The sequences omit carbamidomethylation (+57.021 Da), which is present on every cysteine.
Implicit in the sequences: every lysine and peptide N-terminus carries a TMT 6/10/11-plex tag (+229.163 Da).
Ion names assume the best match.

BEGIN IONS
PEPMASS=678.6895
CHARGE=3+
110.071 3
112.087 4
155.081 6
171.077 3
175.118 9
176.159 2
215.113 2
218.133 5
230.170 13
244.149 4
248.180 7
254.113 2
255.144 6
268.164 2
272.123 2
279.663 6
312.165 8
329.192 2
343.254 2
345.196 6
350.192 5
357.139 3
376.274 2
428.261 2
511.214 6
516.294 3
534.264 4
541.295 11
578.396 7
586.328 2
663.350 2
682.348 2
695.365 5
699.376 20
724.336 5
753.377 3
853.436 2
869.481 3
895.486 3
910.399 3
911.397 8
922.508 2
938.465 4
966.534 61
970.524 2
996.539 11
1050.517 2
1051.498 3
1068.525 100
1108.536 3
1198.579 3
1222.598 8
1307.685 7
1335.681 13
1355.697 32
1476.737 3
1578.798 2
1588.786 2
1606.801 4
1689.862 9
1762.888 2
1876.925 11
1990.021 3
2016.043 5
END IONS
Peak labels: 112.087 Imm-R-NH3; 155.081 int PG; 171.077 int P[+15.9949]G; 175.118 y(1); 230.170 whole tag; 254.113 int P[+15.9949]GT-H2O; 255.144 y(2)-NH3; 268.164 int PGL; 272.123 int P[+15.9949]GT; 279.663 b(3)++; 312.165 y(3)-NH3; 329.192 y(3); 345.196 b(1); 350.192 y(7)++; 357.139 int PSGD; 428.261 y(4); 511.214 int PGPSGD; 586.328 y(6); 682.348 y(7)-NH3; 695.365 b(5)-NH3; 699.376 y(7); 753.377 b(14)++; 853.436 b(16)++; 869.481 y(9); 966.534 y(10); 1050.517 b(9)-H2O; 1051.498 b(9)-NH3; 1068.525 b(9); 1222.598 b(11); 1307.685 a(12); 1335.681 b(12); 1476.737 y(16); 1578.798 a(15); 1588.786 b(15)-H2O; 1606.801 b(15); 1689.862 y(18); 1762.888 b(17)
Shortlist: {"DGRPGPSGDPGLP[+15.9949]GTVGPR": 0.90}
Modified residues: oxidation on P13
Formula: C83[13C]4H141N26[15N]O29
Error: -1.3 ppm
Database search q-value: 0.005
Order taken from the database: G2-R3, P4-D9

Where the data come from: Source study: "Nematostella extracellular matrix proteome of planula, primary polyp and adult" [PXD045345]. Organism(s): Nematostella vectensis. Recorded for this sample: material: decellularized mesoglea (extracellular matrix). Proteolysis: trypsin. The peptides were measured on Q Exactive.